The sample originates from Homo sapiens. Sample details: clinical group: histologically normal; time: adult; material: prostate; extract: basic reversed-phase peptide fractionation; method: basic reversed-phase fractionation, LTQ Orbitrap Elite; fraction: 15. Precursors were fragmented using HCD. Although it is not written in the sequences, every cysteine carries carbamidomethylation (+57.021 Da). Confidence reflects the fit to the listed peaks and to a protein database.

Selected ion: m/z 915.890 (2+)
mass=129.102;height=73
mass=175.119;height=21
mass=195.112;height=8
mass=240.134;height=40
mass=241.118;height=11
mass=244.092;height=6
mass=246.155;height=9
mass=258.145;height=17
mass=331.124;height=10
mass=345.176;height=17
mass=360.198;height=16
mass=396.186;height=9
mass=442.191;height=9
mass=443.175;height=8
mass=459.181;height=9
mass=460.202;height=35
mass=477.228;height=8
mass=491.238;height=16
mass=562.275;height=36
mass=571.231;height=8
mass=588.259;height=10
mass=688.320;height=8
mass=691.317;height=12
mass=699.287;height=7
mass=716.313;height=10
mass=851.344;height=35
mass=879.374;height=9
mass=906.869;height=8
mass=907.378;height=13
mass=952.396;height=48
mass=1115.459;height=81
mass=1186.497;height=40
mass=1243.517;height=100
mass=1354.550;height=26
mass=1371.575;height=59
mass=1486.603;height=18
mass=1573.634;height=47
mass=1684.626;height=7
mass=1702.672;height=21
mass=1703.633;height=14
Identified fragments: y1 = 175.119, y2 = 246.155, y3 = 360.198, y4 = 491.238, y5 = 562.275, y6 = 691.317, y7 = 851.344, y8 = 952.396, y9 = 1115.459, y10 = 1186.497, y11 = 1243.517, y12 = 1371.575, y13 = 1486.603, y14 = 1573.634, y15 = 1702.672, b2 = 258.145, b3 = 345.176, b4 = 460.202, b5 = 588.259, b7 = 716.313, b8 = 879.374, y12-NH3 = 1354.550, b2-H2O = 240.134, b2-NH3 = 241.118, b4-H2O = 442.191, b4-NH3 = 443.175, b5-NH3 = 571.231, b7-NH3 = 699.287, a7 = 688.320, parent-NH3^2 = 907.378, internal DQ = 244.092, internal SDQ = 331.124
Proposed peptide: KESDQGAYTCEAMNAR
Confidence: high, 99%
Modifications: only the fixed ones
Theoretical neutral mass: 1829.7672 Da
Bonds covered: 15 of 15
Order taken from the database: none